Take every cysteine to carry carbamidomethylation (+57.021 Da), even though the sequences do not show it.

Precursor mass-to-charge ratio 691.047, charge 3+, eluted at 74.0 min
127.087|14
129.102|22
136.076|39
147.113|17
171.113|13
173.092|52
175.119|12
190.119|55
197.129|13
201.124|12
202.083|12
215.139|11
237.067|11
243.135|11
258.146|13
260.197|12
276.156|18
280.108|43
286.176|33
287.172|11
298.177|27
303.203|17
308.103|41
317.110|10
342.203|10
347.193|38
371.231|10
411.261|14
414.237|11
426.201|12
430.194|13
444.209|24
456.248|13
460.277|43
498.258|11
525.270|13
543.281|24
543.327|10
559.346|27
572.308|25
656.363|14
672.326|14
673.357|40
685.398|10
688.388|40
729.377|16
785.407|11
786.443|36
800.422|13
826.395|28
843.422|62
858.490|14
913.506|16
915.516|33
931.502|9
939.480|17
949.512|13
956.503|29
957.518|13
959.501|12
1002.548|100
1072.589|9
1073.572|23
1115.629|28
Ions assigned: y1 +K at 147.113, y2 +E at 276.156, y3 +A at 347.193, y4 +L at 460.277, y5 +V at 559.346, y6 +E at 688.388, y8 +GL at 858.490, y9 +G at 915.516, y10 +S at 1002.548, y11 +I at 1115.629, b3 +(carb)-KLE at 414.237, b6 +LSD at 729.377, b7 +N at 843.422, b8 +I at 956.503, y1-18 at 129.102, y2-18 at 258.146, b7-17 at 826.395, b8-17 at 939.480, int SGG at 202.083, int SDN at 317.110, int LEV at 342.203, int IISG at 371.231, int LSDN at 430.194, int DNII at 456.248
Peptide: (carb)-KLELSDNIISGGLEVLAEK
Est. probability: 0.99
Modified residues: carbamylation on the N-terminus
Calculated monoisotopic mass: 2070.1209 Da
Explained intensity: 44%
Bonds covered: 13 of 18

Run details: Organism: Homo sapiens. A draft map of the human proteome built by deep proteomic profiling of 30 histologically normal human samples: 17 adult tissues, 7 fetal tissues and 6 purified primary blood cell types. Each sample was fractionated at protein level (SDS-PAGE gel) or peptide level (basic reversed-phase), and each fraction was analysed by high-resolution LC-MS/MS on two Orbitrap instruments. Experimental condition: clinical group: histologically normal; time: adult; material: monocytes; extract: basic reversed-phase peptide fractionation; method: basic reversed-phase fractionation, LTQ Orbitrap Elite; fraction: 24. For digestion, trypsin was used. Precursors were fragmented using HCD.